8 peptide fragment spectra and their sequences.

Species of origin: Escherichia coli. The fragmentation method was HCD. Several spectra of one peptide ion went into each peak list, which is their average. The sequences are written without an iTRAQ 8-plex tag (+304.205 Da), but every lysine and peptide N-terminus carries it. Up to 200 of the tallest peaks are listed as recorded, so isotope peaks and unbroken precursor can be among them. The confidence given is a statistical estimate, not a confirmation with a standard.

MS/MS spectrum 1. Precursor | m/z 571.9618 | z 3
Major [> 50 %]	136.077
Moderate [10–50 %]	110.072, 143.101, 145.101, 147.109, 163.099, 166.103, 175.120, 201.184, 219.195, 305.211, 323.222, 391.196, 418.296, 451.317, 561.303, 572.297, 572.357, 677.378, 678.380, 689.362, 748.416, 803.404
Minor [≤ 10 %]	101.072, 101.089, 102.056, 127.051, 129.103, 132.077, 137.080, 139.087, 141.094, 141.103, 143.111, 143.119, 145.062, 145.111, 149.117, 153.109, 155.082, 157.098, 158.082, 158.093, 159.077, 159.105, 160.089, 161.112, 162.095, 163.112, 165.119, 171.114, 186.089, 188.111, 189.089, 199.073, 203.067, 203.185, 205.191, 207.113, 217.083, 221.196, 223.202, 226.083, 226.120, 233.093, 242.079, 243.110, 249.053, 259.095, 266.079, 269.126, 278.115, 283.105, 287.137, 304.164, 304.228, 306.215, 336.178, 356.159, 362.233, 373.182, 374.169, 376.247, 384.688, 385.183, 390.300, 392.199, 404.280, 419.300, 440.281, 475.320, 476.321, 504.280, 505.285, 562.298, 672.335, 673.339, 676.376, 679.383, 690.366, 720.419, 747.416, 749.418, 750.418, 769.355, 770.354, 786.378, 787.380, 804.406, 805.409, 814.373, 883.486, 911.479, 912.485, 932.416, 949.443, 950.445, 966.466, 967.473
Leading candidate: IGSDAYNQGLSER, 99%
Chemical formula: C65[13C]7H116N21[15N]O26 | Theoretical neutral mass: 1712.8636 Da | Share of listed intensity explained: 54% | Protein match: Outer membrane protein A (ompA, P0A910)
Marked peaks: 101.07 = immonium Q | 102.06 = immonium E | 127.05 = int GS-H2O | 136.08 = immonium Y | 137.08 = immonium Y isotope | 143.12 = int GL-CO | 145.06 = int GS | 158.09 = y1-NH3 | 171.11 = int GL | 175.12 = y1 | 186.09 = int QG | 189.09 = int SE-CO | 199.07 = int SE-H2O | 203.07 = int SD | 217.08 = int SE | 243.11 = int NQ | 278.12 = int YN | 287.14 = y2-NH3 | 304.16 = y2 | 305.21 = whole tag | 306.22 = whole tag isotope | 336.18 = y6-H2O++ | 373.18 = y3-H2O | 374.17 = y3-NH3 | 390.30 = a1 | 391.20 = y3 | 392.20 = y3 isotope | 418.30 = b1 | 419.30 = b1 isotope | 475.32 = b2 | 476.32 = b2 isotope | 504.28 = y4 | 505.29 = y4 isotope | 561.30 = y5 | 562.30 = y5 isotope | 672.34 = y6-NH3 | 673.34 = y6-NH3 isotope | 677.38 = b4 | 678.38 = b4 isotope | 679.38 = b4 2nd isotope | 689.36 = y6 | 690.37 = y6 isotope | 720.42 = a5 | 748.42 = b5 | 749.42 = b5 isotope | 750.42 = b5 2nd isotope | 786.38 = y7-NH3 | 787.38 = y7-NH3 isotope | 803.40 = y7 | 804.41 = y7 isotope | 805.41 = y7 2nd isotope | 883.49 = a6 | 911.48 = b6 | 912.49 = b6 isotope | 949.44 = y8-NH3 | 950.45 = y8-NH3 isotope | 966.47 = y8 | 967.47 = y8 isotope

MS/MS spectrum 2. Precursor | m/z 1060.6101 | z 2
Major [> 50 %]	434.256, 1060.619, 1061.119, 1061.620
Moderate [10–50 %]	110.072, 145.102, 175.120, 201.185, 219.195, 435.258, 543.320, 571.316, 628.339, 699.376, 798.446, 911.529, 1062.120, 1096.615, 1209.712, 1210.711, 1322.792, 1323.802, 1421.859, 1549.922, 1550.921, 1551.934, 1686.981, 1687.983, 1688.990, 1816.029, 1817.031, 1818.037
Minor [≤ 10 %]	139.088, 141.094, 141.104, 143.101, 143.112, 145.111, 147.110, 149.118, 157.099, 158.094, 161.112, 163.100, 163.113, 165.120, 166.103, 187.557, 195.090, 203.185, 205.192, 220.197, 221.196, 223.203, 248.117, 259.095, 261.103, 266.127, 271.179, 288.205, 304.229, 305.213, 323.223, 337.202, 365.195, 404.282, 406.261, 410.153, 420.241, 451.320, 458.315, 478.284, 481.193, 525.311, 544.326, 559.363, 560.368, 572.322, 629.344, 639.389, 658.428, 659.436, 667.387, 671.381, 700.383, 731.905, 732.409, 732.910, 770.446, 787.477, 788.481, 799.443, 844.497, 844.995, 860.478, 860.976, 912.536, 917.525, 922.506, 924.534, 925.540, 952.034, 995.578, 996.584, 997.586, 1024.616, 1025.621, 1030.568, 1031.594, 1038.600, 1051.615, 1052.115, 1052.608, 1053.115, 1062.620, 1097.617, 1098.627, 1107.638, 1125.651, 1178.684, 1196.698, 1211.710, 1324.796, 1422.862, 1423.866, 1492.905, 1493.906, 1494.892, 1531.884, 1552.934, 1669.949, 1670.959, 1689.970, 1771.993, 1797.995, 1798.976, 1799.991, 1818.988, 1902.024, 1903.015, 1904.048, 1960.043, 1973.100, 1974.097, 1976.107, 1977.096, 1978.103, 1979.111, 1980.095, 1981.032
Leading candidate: EHGAVILTAHEVTGLIR, 99%
Chemical formula: C87[13C]7H158N27[15N]O27 | Theoretical neutral mass: 2119.2056 Da | Share of listed intensity explained: 75% | Protein match: Anaerobic glycerol-3-phosphate dehydrogenase subunit A (glpA, P0A9C0)
Marked peaks: 110.07 = immonium H | 158.09 = y1-NH3 | 175.12 = y1 | 195.09 = int HG | 266.13 = int HGA | 271.18 = y2-NH3 | 288.21 = y2 | 305.21 = whole tag | 365.20 = int HGAV | 406.26 = a1 | 434.26 = b1 | 435.26 = b1 isotope | 458.32 = y4 | 543.32 = a2 | 544.33 = a2 isotope | 559.36 = y5 | 560.37 = y5 isotope | 571.32 = b2 | 572.32 = b2 isotope | 628.34 = b3 | 629.34 = b3 isotope | 658.43 = y6 | 659.44 = y6 isotope | 667.39 = b10++ | 671.38 = a4 | 699.38 = b4 | 700.38 = b4 isotope | 731.91 = b11++ | 732.41 = b11++ isotope | 732.91 = b11++ 2nd isotope | 770.45 = y7-NH3 | 787.48 = y7 | 788.48 = y7 isotope | 798.45 = b5 | 799.44 = b5 isotope | 860.48 = b14++ | 860.98 = b14++ isotope | 911.53 = b6 | 912.54 = b6 isotope | 924.53 = y8 | 925.54 = y8 isotope | 995.58 = y9 | 996.58 = y9 isotope | 997.59 = y9 2nd isotope | 1024.62 = b7 | 1025.62 = b7 isotope | 1051.62 = precursor-H2O++ | 1052.12 = precursor-H2O++ isotope | 1052.61 = precursor-H2O++ 2nd isotope | 1053.12 = precursor-H2O++ 3rd isotope | 1060.62 = precursor++ | 1061.12 = precursor++ isotope | 1061.62 = precursor++ 2nd isotope | 1062.12 = precursor++ 3rd isotope | 1096.62 = y10 | 1097.62 = y10 isotope | 1098.63 = y10 2nd isotope | 1107.64 = b8-H2O | 1125.65 = b8 | 1178.68 = b9-H2O | 1196.70 = b9 | 1209.71 = y11 | 1210.71 = y11 isotope | 1211.71 = y11 2nd isotope | 1322.79 = y12 | 1323.80 = y12 isotope | 1324.80 = y12 2nd isotope | 1421.86 = y13 | 1422.86 = y13 isotope | 1423.87 = y13 2nd isotope | 1492.91 = y14 | 1493.91 = y14 isotope | 1494.89 = y14 2nd isotope | 1531.88 = y15-H2O | 1549.92 = y15 | 1550.92 = y15 isotope | 1551.93 = y15 2nd isotope | 1552.93 = y15 3rd isotope | 1669.95 = y16-NH3 | 1670.96 = y16-NH3 isotope | 1686.98 = y16 | 1687.98 = y16 isotope | 1688.99 = y16 2nd isotope | 1689.97 = y16 3rd isotope

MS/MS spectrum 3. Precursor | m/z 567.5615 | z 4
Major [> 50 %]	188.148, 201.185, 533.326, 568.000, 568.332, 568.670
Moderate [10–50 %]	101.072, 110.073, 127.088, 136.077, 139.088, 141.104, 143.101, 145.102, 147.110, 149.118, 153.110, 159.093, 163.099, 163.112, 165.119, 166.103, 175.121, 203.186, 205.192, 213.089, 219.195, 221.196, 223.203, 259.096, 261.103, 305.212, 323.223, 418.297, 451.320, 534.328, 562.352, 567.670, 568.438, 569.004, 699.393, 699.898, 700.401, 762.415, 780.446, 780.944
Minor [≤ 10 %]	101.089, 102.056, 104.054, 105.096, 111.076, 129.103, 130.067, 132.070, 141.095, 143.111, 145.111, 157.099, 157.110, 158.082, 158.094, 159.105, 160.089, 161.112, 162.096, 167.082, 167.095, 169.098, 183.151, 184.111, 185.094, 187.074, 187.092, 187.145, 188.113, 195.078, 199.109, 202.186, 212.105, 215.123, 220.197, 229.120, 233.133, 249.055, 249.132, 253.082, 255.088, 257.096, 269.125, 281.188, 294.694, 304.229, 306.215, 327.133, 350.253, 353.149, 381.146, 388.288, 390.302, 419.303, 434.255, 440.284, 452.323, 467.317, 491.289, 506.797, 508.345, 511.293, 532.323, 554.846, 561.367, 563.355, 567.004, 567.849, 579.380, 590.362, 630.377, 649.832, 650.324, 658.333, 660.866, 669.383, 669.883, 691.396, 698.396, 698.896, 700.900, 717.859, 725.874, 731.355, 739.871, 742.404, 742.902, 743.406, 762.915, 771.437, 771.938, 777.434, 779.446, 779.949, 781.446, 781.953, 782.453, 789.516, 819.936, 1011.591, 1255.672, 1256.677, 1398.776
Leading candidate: IDPNGENDRYPLQK, 99%
Chemical formula: C85[13C]14H159N27[15N]2O31 | Theoretical neutral mass: 2266.2167 Da | Share of listed intensity explained: 18% | Protein match: NADH-quinone oxidoreductase subunit B (nuoB, P0AFC7)
Marked peaks: 101.07 = immonium Q | 102.06 = immonium E | 136.08 = immonium Y | 305.21 = whole tag | 306.22 = whole tag isotope | 390.30 = a1 | 418.30 = b1 | 419.30 = b1 isotope | 451.32 = y1 | 452.32 = y1 isotope | 533.33 = b2 | 534.33 = b2 isotope | 554.85 = y6++ | 561.37 = y2-H2O | 562.35 = y2-NH3 | 563.36 = y2-NH3 isotope | 579.38 = y2 | 630.38 = b3 | 658.33 = b9++ | 660.87 = y8-NH3++ | 669.38 = y8++ | 669.88 = y8++ isotope | 731.36 = b10-NH3++ | 739.87 = b10++ | 762.42 = y10++ | 762.92 = y10++ isotope | 789.52 = y4

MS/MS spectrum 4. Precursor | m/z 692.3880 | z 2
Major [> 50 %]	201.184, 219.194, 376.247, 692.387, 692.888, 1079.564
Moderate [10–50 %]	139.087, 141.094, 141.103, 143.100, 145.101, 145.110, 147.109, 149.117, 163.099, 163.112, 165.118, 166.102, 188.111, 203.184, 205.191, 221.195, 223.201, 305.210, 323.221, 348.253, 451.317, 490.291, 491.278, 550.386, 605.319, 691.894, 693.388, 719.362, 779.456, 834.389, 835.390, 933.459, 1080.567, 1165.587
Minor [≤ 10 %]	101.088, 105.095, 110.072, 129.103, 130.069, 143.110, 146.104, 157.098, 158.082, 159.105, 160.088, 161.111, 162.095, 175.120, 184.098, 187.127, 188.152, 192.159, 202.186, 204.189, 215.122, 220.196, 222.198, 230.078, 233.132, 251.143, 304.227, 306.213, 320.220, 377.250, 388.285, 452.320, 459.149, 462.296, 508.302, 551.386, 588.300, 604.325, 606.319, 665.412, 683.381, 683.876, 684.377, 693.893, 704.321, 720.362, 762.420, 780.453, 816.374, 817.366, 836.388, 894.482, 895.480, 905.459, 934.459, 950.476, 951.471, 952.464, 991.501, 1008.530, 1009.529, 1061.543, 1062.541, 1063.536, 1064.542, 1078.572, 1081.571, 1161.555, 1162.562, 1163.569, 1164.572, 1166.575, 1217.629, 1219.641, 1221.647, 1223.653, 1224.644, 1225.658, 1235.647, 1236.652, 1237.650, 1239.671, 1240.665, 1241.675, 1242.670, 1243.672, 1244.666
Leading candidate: ANN(+0.98)NDVK, 98%
Chemical formula: C44[13C]14H98N16[15N]2O20 | Theoretical neutral mass: 1382.7615 Da | Share of listed intensity explained: 41% | Protein match: Glutamine-binding periplasmic protein (glnH, P0AEQ3)
Marked peaks: 305.21 = whole tag | 306.21 = whole tag isotope | 348.25 = a1 | 376.25 = b1 | 377.25 = b1 isotope | 451.32 = y1 | 452.32 = y1 isotope | 459.15 = int NN(+0.98)ND | 462.30 = a2 | 490.29 = b2 | 550.39 = y2 | 551.39 = y2 isotope | 605.32 = b3 | 606.32 = b3 isotope | 665.41 = y3 | 683.38 = precursor-H2O++ | 683.88 = precursor-NH3++ | 684.38 = precursor-NH3++ isotope | 692.39 = precursor++ | 692.89 = precursor++ isotope | 693.39 = precursor++ 2nd isotope | 693.89 = precursor++ 3rd isotope | 719.36 = b4 | 720.36 = b4 isotope | 779.46 = y4 | 780.45 = y4 isotope | 816.37 = b5-H2O | 817.37 = b5-NH3 | 834.39 = b5 | 835.39 = b5 isotope | 836.39 = b5 2nd isotope | 894.48 = y5 | 895.48 = y5 isotope | 905.46 = a6 | 933.46 = b6 | 934.46 = b6 isotope | 991.50 = y6-NH3 | 1008.53 = y6 | 1009.53 = y6 isotope

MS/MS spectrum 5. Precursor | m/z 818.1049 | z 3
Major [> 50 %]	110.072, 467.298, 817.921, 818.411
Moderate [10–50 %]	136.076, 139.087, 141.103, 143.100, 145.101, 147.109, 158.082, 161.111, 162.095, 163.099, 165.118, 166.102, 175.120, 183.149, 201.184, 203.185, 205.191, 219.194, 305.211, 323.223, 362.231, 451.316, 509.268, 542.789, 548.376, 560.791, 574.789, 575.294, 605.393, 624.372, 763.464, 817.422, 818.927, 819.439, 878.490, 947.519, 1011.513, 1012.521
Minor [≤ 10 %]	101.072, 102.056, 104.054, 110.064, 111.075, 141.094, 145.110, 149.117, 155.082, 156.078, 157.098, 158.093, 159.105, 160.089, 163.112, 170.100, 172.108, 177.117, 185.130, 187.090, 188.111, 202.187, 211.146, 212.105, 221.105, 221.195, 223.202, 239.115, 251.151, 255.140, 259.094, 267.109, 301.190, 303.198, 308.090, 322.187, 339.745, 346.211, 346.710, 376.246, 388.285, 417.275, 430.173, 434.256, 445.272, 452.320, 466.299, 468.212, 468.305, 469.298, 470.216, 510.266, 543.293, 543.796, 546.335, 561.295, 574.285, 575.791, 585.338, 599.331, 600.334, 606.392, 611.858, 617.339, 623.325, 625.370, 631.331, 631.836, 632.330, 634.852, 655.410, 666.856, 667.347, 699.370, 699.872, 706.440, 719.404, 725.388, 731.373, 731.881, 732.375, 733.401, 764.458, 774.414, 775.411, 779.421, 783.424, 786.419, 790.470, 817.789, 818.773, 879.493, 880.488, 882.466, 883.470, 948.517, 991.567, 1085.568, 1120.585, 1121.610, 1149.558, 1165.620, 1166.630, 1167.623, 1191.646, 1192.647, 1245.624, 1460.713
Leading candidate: GM(+15.99)PLYEHIAELN(+0.98)GTPGK, 99%
Chemical formula: C95[13C]14H174N26[15N]2O33S | Theoretical neutral mass: 2451.2929 Da | Share of listed intensity explained: 34% | Protein match: Enolase (eno, P0A6P9)
Marked peaks: 102.06 = immonium E | 104.05 = immonium M | 110.07 = immonium H | 111.08 = immonium H isotope | 136.08 = immonium Y | 303.20 = y3++ | 305.21 = whole tag | 322.19 = int HIA | 362.23 = b1 | 430.17 = int YEH | 445.27 = b2-CH4SO | 451.32 = y1 | 452.32 = y1 isotope | 509.27 = b2 | 510.27 = b2 isotope | 574.79 = b7++ | 575.29 = b7++ isotope | 575.79 = b7++ 2nd isotope | 605.39 = y3 | 606.39 = y3 isotope | 631.33 = b8++ | 631.84 = b8++ isotope | 632.33 = b8++ 2nd isotope | 655.41 = b4-CH4SO | 666.86 = b9++ | 667.35 = b9++ isotope | 706.44 = y4 | 719.40 = b4 | 731.37 = b10++ | 731.88 = b10++ isotope | 732.38 = b10++ 2nd isotope | 763.46 = y5 | 764.46 = y5 isotope | 878.49 = y6 | 879.49 = y6 isotope | 880.49 = y6 2nd isotope | 882.47 = b5 | 883.47 = b5 isotope | 947.52 = b6-CH4SO | 948.52 = b6-CH4SO isotope | 991.57 = y7 | 1011.51 = b6 | 1012.52 = b6 isotope | 1191.65 = y9 | 1192.65 = y9 isotope

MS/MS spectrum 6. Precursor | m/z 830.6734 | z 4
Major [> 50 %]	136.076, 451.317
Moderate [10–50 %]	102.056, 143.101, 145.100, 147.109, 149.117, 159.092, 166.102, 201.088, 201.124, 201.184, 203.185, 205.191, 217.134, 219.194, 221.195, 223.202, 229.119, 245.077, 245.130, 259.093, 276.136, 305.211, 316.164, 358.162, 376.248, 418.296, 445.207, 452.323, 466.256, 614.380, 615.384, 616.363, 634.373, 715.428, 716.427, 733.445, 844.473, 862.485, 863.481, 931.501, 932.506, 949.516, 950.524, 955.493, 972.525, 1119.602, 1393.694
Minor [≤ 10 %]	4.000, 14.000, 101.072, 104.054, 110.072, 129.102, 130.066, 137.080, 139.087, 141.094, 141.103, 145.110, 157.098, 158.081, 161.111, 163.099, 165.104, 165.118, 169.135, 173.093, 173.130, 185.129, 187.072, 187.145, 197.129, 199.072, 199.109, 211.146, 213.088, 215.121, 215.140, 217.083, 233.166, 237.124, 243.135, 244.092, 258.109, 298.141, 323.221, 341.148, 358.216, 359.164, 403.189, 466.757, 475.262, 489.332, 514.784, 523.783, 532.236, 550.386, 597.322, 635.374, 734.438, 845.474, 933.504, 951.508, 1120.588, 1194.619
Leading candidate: IN(+0.98)TVESPFAEYSSLDELFQETYK, 99%
Chemical formula: C137[13C]14H227N31[15N]2O50 | Theoretical neutral mass: 3318.6645 Da | Share of listed intensity explained: 65% | Protein match: Bacterial non-heme ferritin (ftnA, P0A998)
Marked peaks: 101.07 = immonium Q | 102.06 = immonium E | 136.08 = immonium Y | 137.08 = immonium Y isotope | 173.09 = int AE-CO | 173.13 = int TV-CO | 199.07 = int N(+0.98)T-H2O | 201.09 = int AE | 201.12 = int TV | 215.14 = int EL-CO | 217.08 = int N(+0.98)T | 217.13 = int PF-CO | 229.12 = int VE | 243.14 = int EL | 245.08 = int DE | 245.13 = int PF | 258.11 = int QE | 276.14 = int FQ | 305.21 = whole tag | 316.16 = int PFA | 358.16 = int LDE | 358.22 = y3++ | 359.16 = int LDE isotope | 418.30 = b1 | 445.21 = int PFAE | 451.32 = y1 | 452.32 = y1 isotope | 614.38 = y2 | 615.38 = y2 isotope | 616.36 = b3-H2O | 634.37 = b3 | 635.37 = b3 isotope | 715.43 = y3 | 716.43 = y3 isotope | 733.45 = b4 | 734.44 = b4 isotope | 844.47 = y4 | 845.47 = y4 isotope | 862.49 = b5 | 863.48 = b5 isotope | 931.50 = b6-H2O | 932.51 = b6-H2O isotope | 933.50 = b6-H2O 2nd isotope | 949.52 = b6 | 950.52 = b6 isotope | 955.49 = y5-NH3 | 972.53 = y5 | 1119.60 = y6 | 1120.59 = y6 isotope | 1393.69 = b10

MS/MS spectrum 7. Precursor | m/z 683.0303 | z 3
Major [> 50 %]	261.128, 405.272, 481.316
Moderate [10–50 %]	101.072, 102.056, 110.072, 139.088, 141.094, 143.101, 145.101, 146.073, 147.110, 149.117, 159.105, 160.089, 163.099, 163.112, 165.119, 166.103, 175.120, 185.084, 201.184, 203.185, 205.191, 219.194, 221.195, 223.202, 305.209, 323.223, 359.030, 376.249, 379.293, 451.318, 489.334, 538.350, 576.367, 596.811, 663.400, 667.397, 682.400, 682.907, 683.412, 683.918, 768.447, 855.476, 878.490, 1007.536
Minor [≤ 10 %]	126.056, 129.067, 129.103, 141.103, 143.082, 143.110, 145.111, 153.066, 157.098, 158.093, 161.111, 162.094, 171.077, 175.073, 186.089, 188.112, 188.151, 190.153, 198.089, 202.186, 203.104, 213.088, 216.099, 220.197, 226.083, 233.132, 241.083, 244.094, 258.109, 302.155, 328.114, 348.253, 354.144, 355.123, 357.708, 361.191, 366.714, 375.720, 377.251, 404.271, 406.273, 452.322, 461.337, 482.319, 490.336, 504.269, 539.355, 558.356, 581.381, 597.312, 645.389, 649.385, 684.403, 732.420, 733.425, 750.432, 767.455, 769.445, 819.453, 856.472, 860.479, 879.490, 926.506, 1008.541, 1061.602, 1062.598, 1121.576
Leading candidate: AISSSQENASTESK, 99%
Chemical formula: C70[13C]14H143N23[15N]2O33 | Theoretical neutral mass: 2046.0691 Da | Share of listed intensity explained: 24% | Protein match: Multidrug resistance protein MdtE (mdtE, P37636)
Marked peaks: 101.07 = immonium Q | 102.06 = immonium E | 305.21 = whole tag | 348.25 = a1 | 375.72 = y4-H2O++ | 376.25 = b1 | 377.25 = b1 isotope | 451.32 = y1 | 452.32 = y1 isotope | 461.34 = a2 | 489.33 = b2 | 490.34 = b2 isotope | 538.35 = y2 | 539.36 = y2 isotope | 558.36 = b3-H2O | 576.37 = b3 | 645.39 = b4-H2O | 649.39 = y3-H2O | 663.40 = b4 | 667.40 = y3 | 732.42 = b5-H2O | 733.43 = b5-H2O isotope | 750.43 = b5 | 768.45 = y4 | 769.45 = y4 isotope | 855.48 = y5 | 856.47 = y5 isotope | 860.48 = b6-H2O | 878.49 = b6 | 879.49 = b6 isotope | 926.51 = y6 | 1007.54 = b7 | 1008.54 = b7 isotope | 1121.58 = b8

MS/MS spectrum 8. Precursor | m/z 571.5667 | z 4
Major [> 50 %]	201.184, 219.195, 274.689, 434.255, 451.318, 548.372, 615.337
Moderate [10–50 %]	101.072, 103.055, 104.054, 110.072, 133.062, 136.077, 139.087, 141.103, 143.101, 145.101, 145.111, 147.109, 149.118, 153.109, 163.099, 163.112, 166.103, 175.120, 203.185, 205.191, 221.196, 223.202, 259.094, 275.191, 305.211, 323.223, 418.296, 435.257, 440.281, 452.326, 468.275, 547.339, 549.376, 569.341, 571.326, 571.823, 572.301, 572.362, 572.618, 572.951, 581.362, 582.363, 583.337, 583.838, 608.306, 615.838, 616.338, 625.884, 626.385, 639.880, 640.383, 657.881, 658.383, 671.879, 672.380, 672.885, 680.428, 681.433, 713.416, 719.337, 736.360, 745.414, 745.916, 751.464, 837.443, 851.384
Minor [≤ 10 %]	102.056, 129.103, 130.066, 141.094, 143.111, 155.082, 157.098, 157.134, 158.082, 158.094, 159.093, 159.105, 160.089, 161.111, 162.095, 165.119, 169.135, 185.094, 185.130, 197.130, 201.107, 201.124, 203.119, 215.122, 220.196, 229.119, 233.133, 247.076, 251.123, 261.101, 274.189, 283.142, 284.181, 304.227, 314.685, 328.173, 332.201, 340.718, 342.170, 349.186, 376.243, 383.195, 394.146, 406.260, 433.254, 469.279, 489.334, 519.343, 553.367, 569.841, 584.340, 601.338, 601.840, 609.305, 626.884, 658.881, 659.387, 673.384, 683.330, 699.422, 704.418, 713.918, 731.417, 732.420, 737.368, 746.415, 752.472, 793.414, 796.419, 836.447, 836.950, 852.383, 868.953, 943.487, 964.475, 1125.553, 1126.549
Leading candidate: EIPM(+15.99)RPGQLFMDPK, 98%
Chemical formula: C88[13C]14H167N25[15N]2O27S2 | Theoretical neutral mass: 2282.2377 Da | Share of listed intensity explained: 35%
Marked peaks: 101.07 = immonium Q | 102.06 = immonium E | 104.05 = immonium M | 274.69 = y2++ | 275.19 = y2++ isotope | 283.14 = int PGQ | 305.21 = whole tag | 332.20 = y3++ | 394.15 = int FMD | 406.26 = a1 | 434.26 = b1 | 435.26 = b1 isotope | 451.32 = y1 | 452.33 = y1 isotope | 519.34 = a2 | 547.34 = b2 | 548.37 = y2 | 549.38 = y2 isotope | 615.34 = b8++ | 615.84 = b8++ isotope | 616.34 = b8++ 2nd isotope | 671.88 = b9++ | 672.38 = b9++ isotope | 672.89 = b9++ 2nd isotope | 673.38 = b9++ 3rd isotope | 683.33 = int PM(+15.99)RPGQ | 745.41 = b10++ | 745.92 = b10++ isotope | 746.42 = b10++ 2nd isotope | 868.95 = y12++